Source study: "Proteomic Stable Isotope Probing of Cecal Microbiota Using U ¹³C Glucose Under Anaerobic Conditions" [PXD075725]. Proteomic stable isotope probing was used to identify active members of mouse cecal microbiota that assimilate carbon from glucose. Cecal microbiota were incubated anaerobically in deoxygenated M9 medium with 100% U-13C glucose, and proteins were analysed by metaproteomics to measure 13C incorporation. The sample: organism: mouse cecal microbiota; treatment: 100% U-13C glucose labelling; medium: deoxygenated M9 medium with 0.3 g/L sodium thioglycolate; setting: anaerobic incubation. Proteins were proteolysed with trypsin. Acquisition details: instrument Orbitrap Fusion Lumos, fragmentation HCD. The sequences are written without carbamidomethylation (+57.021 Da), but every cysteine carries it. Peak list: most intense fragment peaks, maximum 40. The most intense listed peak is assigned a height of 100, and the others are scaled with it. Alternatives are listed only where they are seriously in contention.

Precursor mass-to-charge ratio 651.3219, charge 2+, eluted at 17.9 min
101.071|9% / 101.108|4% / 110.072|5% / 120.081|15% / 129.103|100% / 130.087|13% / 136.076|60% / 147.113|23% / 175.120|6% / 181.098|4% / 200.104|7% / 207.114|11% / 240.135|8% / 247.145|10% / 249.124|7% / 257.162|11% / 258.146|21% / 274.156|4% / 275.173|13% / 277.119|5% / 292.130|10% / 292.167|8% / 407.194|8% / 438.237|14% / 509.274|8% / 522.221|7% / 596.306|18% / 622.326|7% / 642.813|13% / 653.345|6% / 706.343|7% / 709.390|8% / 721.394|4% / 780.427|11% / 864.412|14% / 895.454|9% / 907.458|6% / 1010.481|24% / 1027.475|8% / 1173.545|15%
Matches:
1. KYDDALSAYQK (99%)
Mods: none
Theoretical neutral mass: 1300.6299 Da
Fragment annotation: 101.07 = imm. Q, 101.11 = a1, 129.10 = y1-H2O, 130.09 = y1-NH3, 136.08 = imm. Y, 147.11 = y1, 257.16 = y2-H2O, 258.15 = y2-NH3, 274.16 = b2-H2O, 275.17 = y2, 292.13 = int(YQ), 292.17 = b2, 407.19 = b3, 438.24 = y3, 509.27 = y4, 522.22 = b4, 596.31 = y5, 642.81 = parent-NH3(2+), 706.34 = b6, 709.39 = y6, 780.43 = y7, 864.41 = b8, 895.45 = y8, 1010.48 = y9, 1027.48 = b9, 1173.55 = y10